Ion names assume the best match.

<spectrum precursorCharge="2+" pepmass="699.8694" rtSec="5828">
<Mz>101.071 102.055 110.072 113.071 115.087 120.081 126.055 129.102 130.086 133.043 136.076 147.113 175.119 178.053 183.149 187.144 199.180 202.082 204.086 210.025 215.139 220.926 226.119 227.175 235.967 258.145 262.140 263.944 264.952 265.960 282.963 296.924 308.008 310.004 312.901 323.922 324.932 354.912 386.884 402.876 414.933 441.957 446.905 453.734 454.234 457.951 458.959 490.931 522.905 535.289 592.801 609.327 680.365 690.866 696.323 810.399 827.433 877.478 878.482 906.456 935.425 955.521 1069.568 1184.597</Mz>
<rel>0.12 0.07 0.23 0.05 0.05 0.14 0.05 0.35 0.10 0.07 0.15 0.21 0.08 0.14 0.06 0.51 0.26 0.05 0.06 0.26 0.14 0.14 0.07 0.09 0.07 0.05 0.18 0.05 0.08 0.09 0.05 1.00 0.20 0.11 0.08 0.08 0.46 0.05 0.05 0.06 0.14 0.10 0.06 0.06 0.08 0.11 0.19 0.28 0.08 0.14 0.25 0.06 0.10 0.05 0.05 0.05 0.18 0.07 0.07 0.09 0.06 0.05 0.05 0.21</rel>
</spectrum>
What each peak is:
y1 +K 147.113
y2 +D 262.140
y5 +SFI 609.327
y6 +A 680.365
y7 +F 827.433
y8 +K 955.521
y9 +N 1069.568
y9++ 535.289
y10 +N(+0.98) 1184.597
y10++ 592.801
b2 +TL 215.139
y1-H2O 129.102
y1-NH3 130.086
y7-NH3 810.399
a2 187.144
prec-H2O++ 690.866
imm. F 120.081
Proposed peptides:
1. TLN(+0.98)NKFASFIDK | confident, 98%
PTMs: deamidation on N3; Share of listed intensity explained: 32%; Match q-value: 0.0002; Neutral mass: 1397.724 Da

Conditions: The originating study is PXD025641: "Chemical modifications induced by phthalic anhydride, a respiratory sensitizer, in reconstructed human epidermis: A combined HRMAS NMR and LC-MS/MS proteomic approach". Organism of origin: Homo sapiens. Conditions of this sample: material: reconstructed human epidermis. Protease used: trypsin. Analysis was carried out on Q Exactive HF.